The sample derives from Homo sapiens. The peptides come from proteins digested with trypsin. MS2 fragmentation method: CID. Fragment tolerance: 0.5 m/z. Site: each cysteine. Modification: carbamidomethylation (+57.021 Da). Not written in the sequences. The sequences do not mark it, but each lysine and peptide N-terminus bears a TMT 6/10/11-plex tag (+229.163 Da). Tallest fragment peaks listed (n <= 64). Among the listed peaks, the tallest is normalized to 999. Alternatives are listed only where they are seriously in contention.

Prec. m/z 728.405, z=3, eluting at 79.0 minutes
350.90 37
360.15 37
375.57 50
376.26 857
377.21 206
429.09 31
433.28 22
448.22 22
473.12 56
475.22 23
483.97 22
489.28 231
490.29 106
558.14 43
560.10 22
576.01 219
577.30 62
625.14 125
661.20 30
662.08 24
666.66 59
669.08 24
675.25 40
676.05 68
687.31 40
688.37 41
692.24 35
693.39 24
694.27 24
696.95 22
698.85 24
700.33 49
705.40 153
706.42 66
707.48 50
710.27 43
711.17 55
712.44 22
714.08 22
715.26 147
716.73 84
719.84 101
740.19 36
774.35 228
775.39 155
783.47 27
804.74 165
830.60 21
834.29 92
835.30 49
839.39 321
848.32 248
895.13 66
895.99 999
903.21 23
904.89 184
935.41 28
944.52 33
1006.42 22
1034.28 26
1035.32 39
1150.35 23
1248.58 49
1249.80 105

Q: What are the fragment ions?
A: 376.26 [y1], 489.28 [y2], 705.40 [y4], 834.29 [y5], 935.41 [y6], 774.35 [b5], 1248.58 [b9], 625.14 [b9^2+], 804.74 [b12^2+], 848.32 [b13^2+], 904.89 [b14^2+], 688.37 [y4-NH3], 706.42 [y4 isotope], 835.30 [y5 isotope]

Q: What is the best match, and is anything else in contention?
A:
1) FLGNLPYDVTEESIK (99%)

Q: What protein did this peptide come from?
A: Eukaryotic translation initiation factor 4B (EIF4B, P23588), residues 99 to 113.

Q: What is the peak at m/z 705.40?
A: The m/z 705.40 peak is y4, meaning the last 4 residues (ESIK), charge 1+.

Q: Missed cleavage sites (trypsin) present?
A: No missed cleavages.